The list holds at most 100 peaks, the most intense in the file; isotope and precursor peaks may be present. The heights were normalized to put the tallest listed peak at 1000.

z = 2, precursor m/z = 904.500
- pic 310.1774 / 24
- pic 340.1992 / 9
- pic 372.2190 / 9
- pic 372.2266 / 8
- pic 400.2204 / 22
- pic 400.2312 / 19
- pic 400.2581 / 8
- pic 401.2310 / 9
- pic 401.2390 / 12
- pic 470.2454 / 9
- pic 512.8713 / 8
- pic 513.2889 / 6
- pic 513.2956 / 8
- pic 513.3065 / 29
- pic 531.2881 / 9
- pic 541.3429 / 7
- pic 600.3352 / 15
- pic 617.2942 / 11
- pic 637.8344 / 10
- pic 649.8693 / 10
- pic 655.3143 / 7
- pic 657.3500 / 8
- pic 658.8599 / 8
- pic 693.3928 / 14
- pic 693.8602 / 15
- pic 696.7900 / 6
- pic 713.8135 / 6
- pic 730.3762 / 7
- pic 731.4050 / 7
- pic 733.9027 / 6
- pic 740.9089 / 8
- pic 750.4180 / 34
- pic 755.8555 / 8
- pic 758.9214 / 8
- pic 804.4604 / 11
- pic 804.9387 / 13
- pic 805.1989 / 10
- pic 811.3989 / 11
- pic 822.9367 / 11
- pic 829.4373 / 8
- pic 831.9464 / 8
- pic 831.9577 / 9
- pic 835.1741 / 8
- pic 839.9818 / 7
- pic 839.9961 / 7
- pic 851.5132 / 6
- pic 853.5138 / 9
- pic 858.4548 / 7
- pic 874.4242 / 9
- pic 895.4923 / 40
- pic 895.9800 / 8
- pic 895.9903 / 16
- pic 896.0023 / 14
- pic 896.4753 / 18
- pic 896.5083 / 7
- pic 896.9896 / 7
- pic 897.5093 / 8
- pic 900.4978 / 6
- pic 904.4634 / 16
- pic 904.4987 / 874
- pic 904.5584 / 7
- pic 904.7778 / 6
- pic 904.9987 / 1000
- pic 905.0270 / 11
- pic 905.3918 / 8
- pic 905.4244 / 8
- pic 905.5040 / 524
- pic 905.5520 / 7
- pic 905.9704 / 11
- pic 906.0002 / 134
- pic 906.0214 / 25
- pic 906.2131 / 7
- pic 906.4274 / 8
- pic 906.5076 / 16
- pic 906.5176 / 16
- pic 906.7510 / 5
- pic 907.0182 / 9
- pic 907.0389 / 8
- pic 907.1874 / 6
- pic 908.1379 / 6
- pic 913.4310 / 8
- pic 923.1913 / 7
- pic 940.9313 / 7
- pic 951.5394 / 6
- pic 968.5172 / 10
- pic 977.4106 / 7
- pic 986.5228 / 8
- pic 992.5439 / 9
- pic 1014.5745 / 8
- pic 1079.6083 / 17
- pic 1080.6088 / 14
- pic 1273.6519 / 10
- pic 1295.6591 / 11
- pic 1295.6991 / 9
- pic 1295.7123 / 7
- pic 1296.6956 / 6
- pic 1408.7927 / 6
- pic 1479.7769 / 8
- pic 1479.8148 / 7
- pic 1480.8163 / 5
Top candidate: (+42.01)-SAKAISEQTGKELLYK [0.99]
PTMs: acetylation on the N-terminus; Theoretical neutral mass: 1806.9727 Da; Intensity explained: 61%; Bond coverage: 9 of 15; Taxon: Mus musculus; Observed mass: 1806.985 Da
Explained peaks: 310.1774 is y2 | 951.5394 is y8 | 1079.6083 is y9 | 1295.6991 is y11 | 1408.7927 is y12 | 1479.8148 is y13 | 804.4604 is y14^2 | 839.9818 is y15^2 | 400.2204 is b4 | 513.3065 is b5 | 600.3352 is b6 | 731.4050 is y13-H2O^2 | 740.9089 is b14-H2O^2 | 822.9367 is b15-NH3^2 | 372.2266 is a4 | 895.4923 is parent-H2O^2 | 895.9800 is parent-NH3^2 | 904.4987 is parent^2 | 400.2581 is internal KAIS | 895.9903 is parent-H2O^2+i | 904.9987 is parent^2+i | 1080.6088 is y9+i | 1296.6956 is y11+i | 1480.8163 is y13+i

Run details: The sample was obtained from Mus musculus. Sample details: material: liver; extract: endogenous peptide extract. The experiment did not involve protease digestion of the sample. These spectra were measured on timsTOF HT.